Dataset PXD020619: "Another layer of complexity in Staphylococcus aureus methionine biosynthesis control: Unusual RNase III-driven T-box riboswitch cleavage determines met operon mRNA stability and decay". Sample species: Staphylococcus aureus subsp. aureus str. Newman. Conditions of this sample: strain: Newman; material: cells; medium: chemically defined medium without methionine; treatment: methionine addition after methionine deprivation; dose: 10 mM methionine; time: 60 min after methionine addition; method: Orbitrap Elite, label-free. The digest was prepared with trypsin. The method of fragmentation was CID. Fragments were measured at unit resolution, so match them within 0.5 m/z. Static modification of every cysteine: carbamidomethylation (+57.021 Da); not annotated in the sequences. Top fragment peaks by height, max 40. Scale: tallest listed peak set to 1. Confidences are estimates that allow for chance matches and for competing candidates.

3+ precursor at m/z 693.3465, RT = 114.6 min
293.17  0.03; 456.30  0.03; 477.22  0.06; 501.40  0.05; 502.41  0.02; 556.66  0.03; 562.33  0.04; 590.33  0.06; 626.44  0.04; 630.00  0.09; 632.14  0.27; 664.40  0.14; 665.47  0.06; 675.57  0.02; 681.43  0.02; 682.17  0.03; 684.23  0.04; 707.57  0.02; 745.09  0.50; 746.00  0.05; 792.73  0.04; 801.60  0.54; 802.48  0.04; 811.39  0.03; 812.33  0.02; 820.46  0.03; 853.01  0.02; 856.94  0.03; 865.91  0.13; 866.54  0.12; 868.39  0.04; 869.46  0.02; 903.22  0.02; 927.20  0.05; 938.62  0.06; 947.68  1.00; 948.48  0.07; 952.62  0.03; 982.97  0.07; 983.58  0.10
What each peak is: {"501.40": "y4", "664.40": "y5", "811.39": "y6", "868.39": "y7", "983.58": "y8", "630.00": "y10(2+)", "745.09": "y12(2+)", "801.60": "y13(2+)", "865.91": "y14(2+)", "947.68": "y15(2+)", "632.14": "y15(3+)", "982.97": "y16(2+)", "477.22": "b4", "590.33": "b5", "820.46": "b7", "952.62": "b16(2+)", "665.47": "y5+i", "869.46": "y7+i"}
Sequence: LAYEIN[+0.9840]DFKDGFYNIVR
Confidence: good
Close rivals: n/a
Molecular formula: C97H140N22O29
Calculated mass: 2077.0157 Da
Error: +1.0 ppm
Backbone bonds with an ion: 12 of 16
Protein: Small ribosomal subunit protein bS6 (rpsF, A6QE47)
Residues whose order the peaks leave open: N6-D7, F8-K9, N14-V16